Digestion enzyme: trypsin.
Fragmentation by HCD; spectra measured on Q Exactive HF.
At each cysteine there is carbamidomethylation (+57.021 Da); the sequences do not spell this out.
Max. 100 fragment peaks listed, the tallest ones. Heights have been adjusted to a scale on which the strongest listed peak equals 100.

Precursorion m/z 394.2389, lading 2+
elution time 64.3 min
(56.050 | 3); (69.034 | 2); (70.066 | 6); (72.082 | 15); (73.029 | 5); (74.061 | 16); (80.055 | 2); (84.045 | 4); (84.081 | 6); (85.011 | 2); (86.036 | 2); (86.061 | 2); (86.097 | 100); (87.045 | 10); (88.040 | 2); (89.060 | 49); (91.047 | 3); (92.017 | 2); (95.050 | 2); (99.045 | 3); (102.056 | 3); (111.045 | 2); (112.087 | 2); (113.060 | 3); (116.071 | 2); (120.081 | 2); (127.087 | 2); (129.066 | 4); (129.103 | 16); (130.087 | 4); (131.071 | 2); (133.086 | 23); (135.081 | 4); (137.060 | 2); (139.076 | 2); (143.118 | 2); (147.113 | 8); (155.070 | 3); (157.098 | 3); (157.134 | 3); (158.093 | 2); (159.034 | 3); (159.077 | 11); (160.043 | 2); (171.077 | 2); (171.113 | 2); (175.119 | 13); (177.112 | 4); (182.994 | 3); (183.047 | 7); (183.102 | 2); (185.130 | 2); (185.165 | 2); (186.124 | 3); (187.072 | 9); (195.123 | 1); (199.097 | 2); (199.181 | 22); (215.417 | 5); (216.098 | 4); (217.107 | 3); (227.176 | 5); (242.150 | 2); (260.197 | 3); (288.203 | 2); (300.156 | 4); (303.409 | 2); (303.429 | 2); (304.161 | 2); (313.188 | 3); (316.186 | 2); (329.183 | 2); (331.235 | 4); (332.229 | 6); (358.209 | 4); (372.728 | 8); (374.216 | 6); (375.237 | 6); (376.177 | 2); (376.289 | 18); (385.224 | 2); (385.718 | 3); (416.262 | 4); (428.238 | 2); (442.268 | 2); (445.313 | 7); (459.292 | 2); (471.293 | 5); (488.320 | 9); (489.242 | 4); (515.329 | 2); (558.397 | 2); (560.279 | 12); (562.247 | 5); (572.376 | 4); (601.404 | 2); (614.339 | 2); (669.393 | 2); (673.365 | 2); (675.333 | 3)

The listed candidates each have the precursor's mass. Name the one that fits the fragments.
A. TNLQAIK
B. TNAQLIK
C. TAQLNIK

The answer is TNLQAIK, option A. Match counts for b and y ions: 7 for A, 4 for B and 2 for C.

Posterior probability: 90%
Peak labels:
147.113 → y1
260.197 → y2
331.235 → y3
459.292 → y4
572.376 → y5
216.098 → b2
329.183 → b3
129.103 → y1-H2O
130.087 → y1-NH3
442.268 → y4-NH3
669.393 → y6-NH3
74.061 → a1
313.188 → int. LQA
84.045 → Imm-Q-NH3
84.081 → Imm-K-NH3
86.097 → Imm-L/I